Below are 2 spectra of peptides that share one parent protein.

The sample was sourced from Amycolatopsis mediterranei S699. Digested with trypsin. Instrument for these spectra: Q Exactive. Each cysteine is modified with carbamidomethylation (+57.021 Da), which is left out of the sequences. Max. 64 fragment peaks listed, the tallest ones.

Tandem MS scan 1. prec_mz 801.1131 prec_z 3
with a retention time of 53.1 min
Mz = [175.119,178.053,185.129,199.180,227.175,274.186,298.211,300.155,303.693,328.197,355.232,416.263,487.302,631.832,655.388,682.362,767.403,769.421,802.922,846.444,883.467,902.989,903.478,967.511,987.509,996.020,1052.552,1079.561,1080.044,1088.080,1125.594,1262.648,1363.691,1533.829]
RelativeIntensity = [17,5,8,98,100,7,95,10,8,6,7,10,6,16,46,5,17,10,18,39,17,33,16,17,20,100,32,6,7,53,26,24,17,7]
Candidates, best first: {"LLALGELSAGLTHELNNPAAAAVR": "99%"}
Assigned peaks:
175.119,y_1
185.129,LA internal
199.180,a_2
227.175,b_2
274.186,y_2
298.211,b_3
300.155,LGE internal
328.197,y_7++
355.232,LALG internal
416.263,y_4
487.302,y_5
631.832,y_12++
655.388,y_7
682.362,y_13++
767.403,y_15++
769.421,y_8
802.922,y_16++
846.444,y_17++
883.467,y_9
902.989,y_18++
967.511,y_19++
987.509,y_20-NH3++
996.020,y_20++
1052.552,y_21++
1079.561,y_22-NH3++
1088.080,y_22++
1125.594,y_11
1262.648,y_12
1363.691,y_13
1533.829,y_15

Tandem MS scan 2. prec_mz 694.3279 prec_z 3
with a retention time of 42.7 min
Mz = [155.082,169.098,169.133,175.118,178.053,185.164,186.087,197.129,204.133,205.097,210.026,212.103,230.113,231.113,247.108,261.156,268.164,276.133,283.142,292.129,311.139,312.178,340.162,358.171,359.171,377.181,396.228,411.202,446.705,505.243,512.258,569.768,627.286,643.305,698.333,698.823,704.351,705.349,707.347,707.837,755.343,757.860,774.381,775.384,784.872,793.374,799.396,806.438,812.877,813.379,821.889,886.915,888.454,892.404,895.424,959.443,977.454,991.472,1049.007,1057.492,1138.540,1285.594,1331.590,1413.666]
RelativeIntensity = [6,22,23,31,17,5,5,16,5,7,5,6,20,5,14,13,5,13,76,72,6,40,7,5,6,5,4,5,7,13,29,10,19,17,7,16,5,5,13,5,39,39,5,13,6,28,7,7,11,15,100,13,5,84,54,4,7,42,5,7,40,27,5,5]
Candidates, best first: {"GAYFGATQFFVHQDAEHR": "99%"}
Assigned peaks:
175.118,y_1
205.097,FG internal
212.103,TQ-H2O internal
230.113,TQ internal
276.133,QF internal
283.142,YF-CO internal
292.129,b_3
311.139,YF internal
312.178,y_2
358.171,GATQ internal
359.171,TQF-H2O internal
377.181,TQF internal
446.705,y_7++
512.258,y_4
569.768,y_9++
627.286,y_5
643.305,y_10++
698.333,y_11-H2O++
698.823,y_11-NH3++
755.343,y_6
757.860,y_12++
784.872,y_13-NH3++
793.374,y_13++
812.877,y_14-H2O++
813.379,y_14-NH3++
821.889,y_14++
886.915,y_15-NH3++
892.404,y_7
895.424,y_15++
991.472,y_8
1138.540,y_9
1285.594,y_10
1413.666,y_11

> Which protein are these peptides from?
histidine kinase (RAM_07475, A0A9R0NSU0).

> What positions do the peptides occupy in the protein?
GAYFGATQFFVHQDAEHR (79-96), LLALGELSAGLTHELNNPAAAAVR (152-175).

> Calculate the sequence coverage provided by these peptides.
The sequence coverage is 42 of 473 residues, equal to 9%.